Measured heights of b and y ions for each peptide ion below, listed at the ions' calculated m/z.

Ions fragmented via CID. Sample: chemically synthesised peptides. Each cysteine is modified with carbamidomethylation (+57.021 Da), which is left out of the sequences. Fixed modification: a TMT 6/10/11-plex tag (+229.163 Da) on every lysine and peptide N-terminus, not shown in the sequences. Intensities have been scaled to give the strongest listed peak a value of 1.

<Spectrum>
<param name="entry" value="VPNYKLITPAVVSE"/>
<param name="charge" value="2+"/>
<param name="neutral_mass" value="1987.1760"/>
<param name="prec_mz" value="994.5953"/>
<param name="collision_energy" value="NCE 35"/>
<mz>329.239 540.334 601.319 643.915 694.439 702.367 703.398 742.966 778.484 781.953 815.451 828.018 830.480 877.553 921.069 928.535 1060.656 1173.740 1285.793 1286.824 1387.871 1448.856 1555.961 1659.952</mz>
<intensity>0.10 0.01 0.08 0.22 0.43 0.05 0.03 0.02 0.34 0.01 0.02 1.00 0.10 0.54 0.33 0.03 0.07 0.06 0.03 0.16 0.21 0.03 0.01 0.18</intensity>
<assignment>"b(1)" "b(3)" "y(6)" "b(7)++" "b(8)++" "y(7)" "b(4)" "b(9)++" "b(10)++" "y(12)++" "y(8)" "b(11)++" "y(13)++" "b(12)++" "b(13)++" "y(9)" "b(5)" "b(6)" "y(10)" "b(7)" "b(8)" "y(11)" "b(10)" "y(13)"</assignment>
</Spectrum>

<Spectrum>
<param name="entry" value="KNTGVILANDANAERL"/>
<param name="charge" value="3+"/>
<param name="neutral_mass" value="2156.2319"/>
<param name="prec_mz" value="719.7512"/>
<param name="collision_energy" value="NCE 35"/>
<mz>288.203 294.218 337.185 351.239 401.763 417.246 430.274 479.808 488.283 536.350 543.781 587.428 592.892 600.323 602.326 628.411 673.363 678.367 685.432 701.471 742.945 778.464 788.390 835.486 859.540 871.004 902.433 935.525 958.609 973.470 1071.693 1086.554 1184.777 1199.638 1255.814 1355.728</mz>
<intensity>0.04 0.02 0.02 0.02 0.07 0.01 0.29 0.67 0.03 1.00 0.01 0.02 0.75 0.03 0.06 0.36 0.46 0.01 0.15 0.05 0.61 0.08 0.10 0.10 0.02 0.04 0.25 0.11 0.09 0.37 0.07 0.24 0.01 0.13 0.02 0.03</intensity>
<assignment>"y(2)" "b(1)++" "y(6)++" "b(2)++" "b(3)++" "y(3)" "b(4)++" "b(5)++" "y(4)" "b(6)++" "y(10)++" "b(1)" "b(7)++" "y(11)++" "y(5)" "b(8)++" "y(6)" "y(13)++" "b(9)++" "b(2)" "b(10)++" "b(11)++" "y(7)" "b(12)++" "b(4)" "b(13)++" "y(8)" "b(14)++" "b(5)" "y(9)" "b(6)" "y(10)" "b(7)" "y(11)" "b(8)" "y(13)"</assignment>
</Spectrum>

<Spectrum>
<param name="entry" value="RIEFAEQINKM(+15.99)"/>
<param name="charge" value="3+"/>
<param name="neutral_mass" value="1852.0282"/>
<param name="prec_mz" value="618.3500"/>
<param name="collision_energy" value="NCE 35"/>
<mz>314.703 423.755 488.277 523.311 552.306 608.848 637.354 665.869 750.438 844.498 878.497 975.546 1103.605</mz>
<intensity>0.20 0.20 0.50 0.20 1.00 0.40 0.40 0.30 0.20 0.30 0.10 0.10 0.10</intensity>
<assignment>"b(3)++" "b(5)++" "b(6)++" "y(2)" "b(7)++" "b(8)++" "y(3)" "b(9)++" "y(4)" "b(10)++" "y(5)" "b(6)" "b(7)"</assignment>
</Spectrum>

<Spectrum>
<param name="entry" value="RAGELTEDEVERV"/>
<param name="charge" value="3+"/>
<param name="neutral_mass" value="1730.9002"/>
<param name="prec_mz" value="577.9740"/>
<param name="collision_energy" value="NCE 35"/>
<mz>274.187 322.190 378.732 403.230 429.256 493.777 502.298 545.275 551.291 615.812 631.341 665.346 729.867 746.368 857.504 875.411 976.458</mz>
<intensity>0.02 0.05 0.01 0.02 0.01 0.05 0.05 1.00 0.25 0.12 0.07 0.05 0.10 0.04 0.01 0.02 0.01</intensity>
<assignment>"y(2)" "b(4)++" "b(5)++" "y(3)" "b(6)++" "b(7)++" "y(4)" "y(9)++" "b(8)++" "b(9)++" "y(5)" "b(10)++" "b(11)++" "y(6)" "b(6)" "y(7)" "y(8)"</assignment>
</Spectrum>